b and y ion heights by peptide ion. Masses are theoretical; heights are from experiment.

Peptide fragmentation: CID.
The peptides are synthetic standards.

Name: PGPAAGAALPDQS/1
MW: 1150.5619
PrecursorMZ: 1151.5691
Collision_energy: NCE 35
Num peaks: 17
349.135 2 y3
394.208 7 b5
446.188 8 y4
451.230 4 b6
522.267 13 b7
559.272 3 y5
593.304 35 b8
701.346 1 y7
706.388 100 b9
758.368 3 y8
803.441 3 b10
829.405 3 y9
900.442 5 y10
918.468 41 b11
997.495 14 y11
1046.526 38 b12
1054.516 2 y12

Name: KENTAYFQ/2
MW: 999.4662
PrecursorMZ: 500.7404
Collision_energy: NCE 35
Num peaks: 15
147.076 12 y1
237.121 1 b4++
294.145 81 y2
354.172 8 b6++
372.188 7 b3
427.706 15 b7++
457.208 39 y3
473.235 29 b4
528.245 18 y4
544.273 39 b5
629.293 3 y5
707.336 100 b6
743.336 5 y6
854.404 69 b7
872.378 4 y7

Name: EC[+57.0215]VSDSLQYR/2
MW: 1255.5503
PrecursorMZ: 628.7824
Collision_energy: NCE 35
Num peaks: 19
290.081 10 b2
338.182 56 y2
389.149 9 b3
391.196 2 y6++
434.712 3 y7++
466.241 51 y3
476.181 4 b4
484.246 10 y8++
564.261 12 y9++
579.325 33 y4
591.208 15 b5
666.357 46 y5
678.240 2 b6
781.384 34 y6
791.324 6 b7
868.416 100 y7
919.383 8 b8
967.484 31 y8
1082.446 4 b9